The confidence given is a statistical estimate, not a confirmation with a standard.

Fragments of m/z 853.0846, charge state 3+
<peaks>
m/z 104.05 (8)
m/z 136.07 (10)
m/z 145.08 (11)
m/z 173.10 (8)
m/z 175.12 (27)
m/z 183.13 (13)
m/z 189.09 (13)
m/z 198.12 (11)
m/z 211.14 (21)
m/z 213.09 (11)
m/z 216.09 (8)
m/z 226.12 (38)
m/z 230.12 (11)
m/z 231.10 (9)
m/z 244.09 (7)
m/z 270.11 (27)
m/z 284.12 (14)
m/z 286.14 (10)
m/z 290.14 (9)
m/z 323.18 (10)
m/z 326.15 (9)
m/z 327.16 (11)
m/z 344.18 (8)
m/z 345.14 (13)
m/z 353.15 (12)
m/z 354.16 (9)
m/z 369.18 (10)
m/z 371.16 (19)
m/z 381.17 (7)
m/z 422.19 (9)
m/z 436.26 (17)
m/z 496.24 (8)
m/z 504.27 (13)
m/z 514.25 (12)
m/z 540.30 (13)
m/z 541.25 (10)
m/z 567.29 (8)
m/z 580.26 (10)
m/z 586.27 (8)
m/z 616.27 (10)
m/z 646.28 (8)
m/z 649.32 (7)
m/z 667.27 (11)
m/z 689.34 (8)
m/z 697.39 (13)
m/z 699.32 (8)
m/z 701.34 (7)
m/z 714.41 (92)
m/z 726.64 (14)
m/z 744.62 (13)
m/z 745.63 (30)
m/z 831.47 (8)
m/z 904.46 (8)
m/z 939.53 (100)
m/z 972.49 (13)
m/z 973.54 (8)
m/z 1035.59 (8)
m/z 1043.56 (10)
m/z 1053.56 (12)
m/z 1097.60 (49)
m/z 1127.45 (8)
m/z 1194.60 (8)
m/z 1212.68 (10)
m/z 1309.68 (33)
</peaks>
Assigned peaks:
175.12 y1 +R
290.14 y2 +D
504.27 y4 +IT
714.41 y6 +PL
939.53 y8 +PQ
1097.60 y10 +GT
1309.68 y12 +PD
697.39 y6-NH3
540.30 y10-H2O 2+
1194.60 y11-H2O
514.25 b5-H2O
270.11 internal PDG
286.14 internal DAV
344.18 internal LTE
345.14 internal TQD
104.05 immonium M
Best hit: TSLTEATQDAVMPDGTPQPLITDR - 0.90
Molecular formula: C107H177N29O41S | Share of listed intensity explained: 44% | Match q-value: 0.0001 | From protein: UPF0182 protein Cgl0786/cg0896 (Cgl0786, Q8NS93) | Neutral mass: 2556.232 Da

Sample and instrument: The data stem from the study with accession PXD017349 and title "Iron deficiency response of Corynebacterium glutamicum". The sample was obtained from Corynebacterium glutamicum ATCC 13032. Recorded for this sample: strain: ATCC 13032; genotype: wild type; material: cells; medium: glucose minimal medium; time: late exponential phase; treatment: regular iron; dose: 36 µM iron. Proteins were digested with trypsin. Note that the instrument was TripleTOF 6600.